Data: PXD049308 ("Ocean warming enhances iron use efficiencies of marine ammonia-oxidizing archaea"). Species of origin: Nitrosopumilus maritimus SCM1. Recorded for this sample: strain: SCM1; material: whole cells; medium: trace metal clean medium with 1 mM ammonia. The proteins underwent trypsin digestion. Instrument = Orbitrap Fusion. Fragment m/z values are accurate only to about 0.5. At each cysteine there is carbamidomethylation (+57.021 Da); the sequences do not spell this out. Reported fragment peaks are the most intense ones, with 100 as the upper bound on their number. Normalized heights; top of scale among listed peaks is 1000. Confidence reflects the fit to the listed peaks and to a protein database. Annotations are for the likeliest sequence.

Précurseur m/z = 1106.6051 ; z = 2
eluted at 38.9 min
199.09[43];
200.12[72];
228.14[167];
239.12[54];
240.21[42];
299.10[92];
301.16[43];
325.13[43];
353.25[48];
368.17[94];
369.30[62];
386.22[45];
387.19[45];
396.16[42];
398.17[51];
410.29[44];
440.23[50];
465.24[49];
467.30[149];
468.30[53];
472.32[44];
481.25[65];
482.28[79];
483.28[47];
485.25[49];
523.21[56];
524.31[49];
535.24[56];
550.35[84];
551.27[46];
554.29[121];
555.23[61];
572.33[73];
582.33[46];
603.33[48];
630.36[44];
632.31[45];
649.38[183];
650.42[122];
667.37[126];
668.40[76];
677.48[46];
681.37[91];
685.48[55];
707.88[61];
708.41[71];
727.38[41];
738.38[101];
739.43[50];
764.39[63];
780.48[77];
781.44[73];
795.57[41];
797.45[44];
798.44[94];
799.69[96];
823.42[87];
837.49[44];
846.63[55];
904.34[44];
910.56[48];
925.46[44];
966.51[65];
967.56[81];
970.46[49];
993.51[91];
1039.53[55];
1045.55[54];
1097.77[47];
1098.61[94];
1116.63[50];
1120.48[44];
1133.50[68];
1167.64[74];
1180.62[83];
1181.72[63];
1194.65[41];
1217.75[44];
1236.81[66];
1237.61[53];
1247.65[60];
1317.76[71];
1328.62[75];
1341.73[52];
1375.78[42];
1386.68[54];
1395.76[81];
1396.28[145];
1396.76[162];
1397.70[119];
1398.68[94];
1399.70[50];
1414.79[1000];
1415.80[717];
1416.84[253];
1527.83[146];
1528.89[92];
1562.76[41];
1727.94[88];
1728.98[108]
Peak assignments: 200.12 a2 | 228.14 b2 | 299.10 b3 | 368.17 b4-18 | 386.22 b4 | 467.30 b5-18 | 485.25 b5 | 523.21 y4 | 554.29 b6-18 | 572.33 b6 | 667.37 b7-18 | 685.48 b7 | 707.88 y12^2 | 738.38 y6 | 739.43 y6 isotope | 764.39 y13^2 | 780.48 b8-18 | 798.44 b8 | 837.49 y7 | 966.51 y8 | 993.51 y18^2 | 1116.63 b11-17 | 1133.50 b11 | 1180.62 y10 | 1181.72 y10 isotope | 1317.76 y11 | 1375.78 b13 | 1396.76 y12-18 | 1414.79 y12 | 1415.80 y12 isotope | 1527.83 y13 | 1528.89 y13 isotope | 1727.94 y15 | 1728.98 y15 isotope
Suggested sequence: NLASVSLIPHTIEVTNFQTK
Chance of being right: 0.99
Mods: none
Mass error: +2.6 ppm
Protein match: Riboflavin synthase (Nmar_1617, A9A635)
Residues: 159-178
Protein's organism: Nitrosopumilus maritimus
Precursor neutral mass: 2211.196 Da